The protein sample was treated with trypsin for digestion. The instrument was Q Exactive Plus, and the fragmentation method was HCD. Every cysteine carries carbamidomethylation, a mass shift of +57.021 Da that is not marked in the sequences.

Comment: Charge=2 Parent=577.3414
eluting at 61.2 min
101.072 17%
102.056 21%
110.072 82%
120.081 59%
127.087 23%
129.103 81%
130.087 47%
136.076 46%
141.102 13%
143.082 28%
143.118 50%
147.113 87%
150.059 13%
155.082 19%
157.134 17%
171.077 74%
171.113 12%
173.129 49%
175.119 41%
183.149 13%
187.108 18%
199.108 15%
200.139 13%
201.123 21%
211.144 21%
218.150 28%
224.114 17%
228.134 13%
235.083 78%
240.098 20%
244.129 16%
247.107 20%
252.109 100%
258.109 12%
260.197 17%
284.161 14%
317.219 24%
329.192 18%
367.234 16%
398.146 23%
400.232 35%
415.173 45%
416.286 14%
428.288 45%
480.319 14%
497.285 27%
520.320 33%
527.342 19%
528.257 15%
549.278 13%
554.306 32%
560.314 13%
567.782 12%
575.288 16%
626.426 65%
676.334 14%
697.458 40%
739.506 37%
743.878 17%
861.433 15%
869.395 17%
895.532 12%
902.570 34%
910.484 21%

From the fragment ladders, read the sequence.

A precursor at m/z 577.3414 with charge 2+ means a neutral mass of 1152.668 Da.

y ladder (C-terminus first), start = water + proton (19.018):
y1 147.113: +128.095 = K
y2 260.197: +113.084 = L/I
y3 317.219: +57.022 = G
y4 416.286: +99.067 = V
y6 626.426: +210.140 = possibly L/I + P (order not shown)
y7 739.506: +113.080 = L/I
y8 902.570: +163.064 = Y
Subtracting the last y ion from MH+: 251.11 = possibly H + N (order not shown)

b series | from N-terminus | start H+ (1.007):
b2 252.109: +251.102 = possibly H + N (order not shown)
b3 415.173: +163.064 = Y
b4 528.257: +113.084 = L/I

Partial sequence: <251.102>YL<210.140>VGLK. I and L are not distinguished.

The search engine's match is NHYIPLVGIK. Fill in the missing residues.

- NH: calculated 251.102, observed 251.102
- PL: calculated 210.137, observed 210.140
The peptide's calculated mass is 1152.666 Da.

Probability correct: 0.99
Fragment annotation: 110.072: immonium H | 129.103: y1-H2O | 130.087: y1-NH3 | 136.076: immonium Y | 143.118: internal GI-CO | 147.113: y1 | 171.113: internal GI | 183.149: internal IP-CO | 211.144: internal IP | 224.114: a2 | 235.083: b2-NH3 | 252.109: b2 | 260.197: y2 | 317.219: y3 | 367.234: internal PLVG | 398.146: b3-NH3 | 415.173: b3 | 416.286: y4 | 480.319: internal PLVGI | 520.320: y9²⁺ | 528.257: b4 | 626.426: y6 | 739.506: y7 | 902.570: y8